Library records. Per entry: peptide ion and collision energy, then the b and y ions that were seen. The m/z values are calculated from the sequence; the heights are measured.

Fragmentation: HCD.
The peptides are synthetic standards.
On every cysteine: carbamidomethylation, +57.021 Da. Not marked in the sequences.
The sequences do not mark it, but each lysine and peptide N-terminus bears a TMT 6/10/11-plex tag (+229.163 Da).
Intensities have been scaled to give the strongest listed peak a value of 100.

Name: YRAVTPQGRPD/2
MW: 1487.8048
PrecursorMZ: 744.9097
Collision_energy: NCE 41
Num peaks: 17
231.098 100 y2
393.234 22 b1
444.220 8 y4
523.303 18 b7^2
549.335 25 b2
551.814 17 b8^2
620.372 9 b3
629.865 47 b9^2
669.331 33 y6
678.391 14 b10^2
719.440 7 b4
770.379 14 y7
820.488 19 b5
869.448 19 y8
940.485 50 y9
1045.599 19 b7
1102.621 31 b8

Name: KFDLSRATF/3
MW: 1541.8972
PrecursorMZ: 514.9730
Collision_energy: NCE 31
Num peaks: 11
166.086 11 y1
267.134 7 y2
294.218 8 b1^2
367.752 2 b2^2
425.265 52 b3^2
481.807 8 b4^2
525.323 9 b5^2
581.304 3 y5
694.388 100 y6
809.415 5 y7
956.484 7 y8

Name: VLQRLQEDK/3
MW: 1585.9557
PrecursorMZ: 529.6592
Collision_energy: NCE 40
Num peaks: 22
329.239 64 b1
363.745 23 b4^2
376.276 100 y1
420.287 3 b5^2
442.323 67 b2
484.316 6 b6^2
491.303 49 y2
509.298 6 y6^2
548.837 13 b7^2
570.381 33 b3
573.327 7 y7^2
606.351 58 b8^2
620.345 50 y3
629.869 29 y8^2
726.482 3 b4
748.404 34 y4
839.566 3 b5
861.488 27 y5
967.625 2 b6
1096.668 1 b7
1211.695 4 b8
1258.732 11 y8

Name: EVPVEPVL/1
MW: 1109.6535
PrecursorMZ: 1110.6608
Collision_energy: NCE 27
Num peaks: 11
328.223 14 y3
359.213 17 b1
457.266 3 y4
458.281 80 b2
555.334 6 b3
653.387 27 y6
654.402 26 b4
752.455 7 y7
783.445 100 b5
880.498 4 b6
979.566 19 b7

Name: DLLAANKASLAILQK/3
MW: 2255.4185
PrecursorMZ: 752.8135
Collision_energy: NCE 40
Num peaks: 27
345.197 64 b1
376.276 100 y1
458.281 46 b2
501.331 4 y7^2
504.334 36 y2
571.365 38 b3
592.874 17 b7^2
617.418 42 y3
628.392 24 b8^2
642.402 30 b4
671.908 33 b9^2
713.440 19 b5
728.450 39 b10^2
730.502 21 y4
763.969 60 b11^2
772.500 11 y10^2
801.540 29 y5
808.019 8 y11^2
820.511 19 b12^2
827.482 12 b6
843.538 16 y12^2
877.053 8 b13^2
900.080 7 y13^2
914.624 8 y6
1001.656 18 y7
1072.693 10 y8
1342.809 5 b9

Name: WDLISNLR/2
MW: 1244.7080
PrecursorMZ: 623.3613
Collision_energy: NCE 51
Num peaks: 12
175.119 37 y1
288.203 7 y2
402.246 2 y3
416.250 8 b1
489.278 4 y4
531.276 100 b2
602.362 2 y5
644.361 27 b3
715.446 10 y6
757.445 5 b4
830.473 2 y7
844.477 2 b5